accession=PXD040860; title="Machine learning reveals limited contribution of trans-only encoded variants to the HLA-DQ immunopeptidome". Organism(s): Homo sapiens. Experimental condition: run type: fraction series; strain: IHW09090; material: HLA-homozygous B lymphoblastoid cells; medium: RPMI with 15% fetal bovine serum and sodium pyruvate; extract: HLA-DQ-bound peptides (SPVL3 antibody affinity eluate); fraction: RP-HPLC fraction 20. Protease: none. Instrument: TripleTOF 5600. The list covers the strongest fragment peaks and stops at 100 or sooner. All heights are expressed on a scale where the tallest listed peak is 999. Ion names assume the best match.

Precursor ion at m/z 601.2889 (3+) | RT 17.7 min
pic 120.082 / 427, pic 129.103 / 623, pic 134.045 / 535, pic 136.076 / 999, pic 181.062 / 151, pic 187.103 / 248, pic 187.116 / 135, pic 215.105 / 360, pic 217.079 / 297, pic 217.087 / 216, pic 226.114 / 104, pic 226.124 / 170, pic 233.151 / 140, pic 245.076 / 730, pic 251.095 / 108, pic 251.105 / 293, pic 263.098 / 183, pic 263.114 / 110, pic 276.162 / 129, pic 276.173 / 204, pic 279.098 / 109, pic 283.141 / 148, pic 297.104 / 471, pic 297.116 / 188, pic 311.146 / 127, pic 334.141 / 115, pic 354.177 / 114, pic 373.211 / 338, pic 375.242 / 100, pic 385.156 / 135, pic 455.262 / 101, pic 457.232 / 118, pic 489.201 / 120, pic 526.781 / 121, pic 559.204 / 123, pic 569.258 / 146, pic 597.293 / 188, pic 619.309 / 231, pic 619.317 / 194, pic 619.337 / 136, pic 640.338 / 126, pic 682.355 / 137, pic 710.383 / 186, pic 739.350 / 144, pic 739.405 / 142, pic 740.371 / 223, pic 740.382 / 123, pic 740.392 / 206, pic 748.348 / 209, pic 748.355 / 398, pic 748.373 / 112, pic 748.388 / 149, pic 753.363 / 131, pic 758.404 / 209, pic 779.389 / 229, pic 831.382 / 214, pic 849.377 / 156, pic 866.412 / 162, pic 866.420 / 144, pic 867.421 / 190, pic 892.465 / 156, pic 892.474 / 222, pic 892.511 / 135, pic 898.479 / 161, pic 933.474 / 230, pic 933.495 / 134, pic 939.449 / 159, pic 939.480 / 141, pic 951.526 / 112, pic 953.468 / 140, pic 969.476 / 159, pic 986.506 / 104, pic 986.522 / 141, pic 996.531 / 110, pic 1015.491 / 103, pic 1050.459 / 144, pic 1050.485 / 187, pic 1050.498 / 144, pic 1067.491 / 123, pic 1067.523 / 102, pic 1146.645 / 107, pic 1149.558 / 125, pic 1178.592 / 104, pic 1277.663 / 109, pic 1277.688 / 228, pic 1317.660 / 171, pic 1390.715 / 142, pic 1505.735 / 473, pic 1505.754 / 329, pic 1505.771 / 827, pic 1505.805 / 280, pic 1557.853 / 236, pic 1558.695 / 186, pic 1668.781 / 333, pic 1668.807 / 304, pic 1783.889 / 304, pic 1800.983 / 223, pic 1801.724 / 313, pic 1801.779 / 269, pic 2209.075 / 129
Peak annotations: 134.045 (y_1 +D) | 297.104 (y_2 +Y) | 866.420 (y_7) | 953.468 (y_8 +S) | 779.389 (y_13^2+) | 245.076 (b_2 +DE) | 619.309 (b_5 +FKV) | 748.348 (b_6 +E) | 1050.485 (b_9 +TSN) | 1178.592 (b_10 +K) | 1390.715 (b_12 +VL) | 1505.754 (b_13 +D) | 753.363 (b_13^2+) | 1668.807 (b_14 +Y) | 279.098 (y_2-H2O) | 831.382 (b_7-H2O) | 217.079 (a_2) | 120.082 (immonium F) | 136.076 (immonium Y)
Best candidate: DEFKVETSNKVLDYD, probability 0.99
Mass error: +1.7 ppm
Bonds covered: 10 of 14
Order not shown by the fragments: D1-E2, F3-V5, V11-L12